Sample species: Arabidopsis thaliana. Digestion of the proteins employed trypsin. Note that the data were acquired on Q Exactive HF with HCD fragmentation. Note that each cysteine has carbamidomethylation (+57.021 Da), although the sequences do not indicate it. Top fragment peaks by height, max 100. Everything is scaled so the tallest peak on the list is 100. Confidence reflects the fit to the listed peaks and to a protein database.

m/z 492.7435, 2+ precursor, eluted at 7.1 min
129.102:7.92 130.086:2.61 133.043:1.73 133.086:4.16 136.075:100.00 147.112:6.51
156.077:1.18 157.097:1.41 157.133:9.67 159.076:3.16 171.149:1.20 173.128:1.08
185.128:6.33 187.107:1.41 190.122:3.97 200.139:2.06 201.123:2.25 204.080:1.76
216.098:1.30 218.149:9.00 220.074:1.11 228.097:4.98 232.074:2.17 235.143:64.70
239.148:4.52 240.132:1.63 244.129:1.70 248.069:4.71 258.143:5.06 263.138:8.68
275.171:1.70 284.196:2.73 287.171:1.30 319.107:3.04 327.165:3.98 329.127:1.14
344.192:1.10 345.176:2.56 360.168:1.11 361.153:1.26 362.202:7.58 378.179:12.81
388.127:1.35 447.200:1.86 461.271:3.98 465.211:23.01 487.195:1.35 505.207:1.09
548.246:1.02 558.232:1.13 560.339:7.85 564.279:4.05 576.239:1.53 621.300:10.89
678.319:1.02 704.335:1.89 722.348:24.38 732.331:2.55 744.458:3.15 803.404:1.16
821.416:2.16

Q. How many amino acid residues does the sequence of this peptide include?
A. The peptide has 9 residues.

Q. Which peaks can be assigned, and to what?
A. 147.112 = y1 +K, 218.149 = y2 +A, 378.179 = y3 +C, 465.211 = y4 +S, 564.279 = y5 +V, 621.300 = y6 +G, 722.348 = y7 +T, 821.416 = y8 +V, 263.138 = b2 +YV, 129.102 = y1-18, 130.086 = y1-17, 200.139 = y2-18, 201.123 = y2-17, 360.168 = y3-18, 361.153 = y3-17, 447.200 = y4-18, 704.335 = y7-18, 803.404 = y8-18, 235.143 = a2, 157.097 = GV internal, 159.076 = TG internal, 187.107 = VS internal, 204.080 = CA-28 internal, 220.074 = SC-28 internal, 232.074 = CA internal, 240.132 = VTG-18 internal, 244.129 = GVS internal, 248.069 = SC internal, 258.143 = VTG internal, 319.107 = SCA internal, 345.176 = TGVS internal, 133.043 = imm(C(cam)), 136.075 = imm(Y)

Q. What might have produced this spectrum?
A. YVTGVSCAK
Assignment confidence: 99%
Lower-ranked matches: -

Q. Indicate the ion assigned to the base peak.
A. m/z 136.075 is assigned as imm(Y), that is, the immonium ion of tyrosine.

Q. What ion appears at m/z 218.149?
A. The ion y2 accounts for m/z 218.149: the last 2 residues (AK), charge 1+.

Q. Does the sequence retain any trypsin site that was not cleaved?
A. None.

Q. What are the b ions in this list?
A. b2.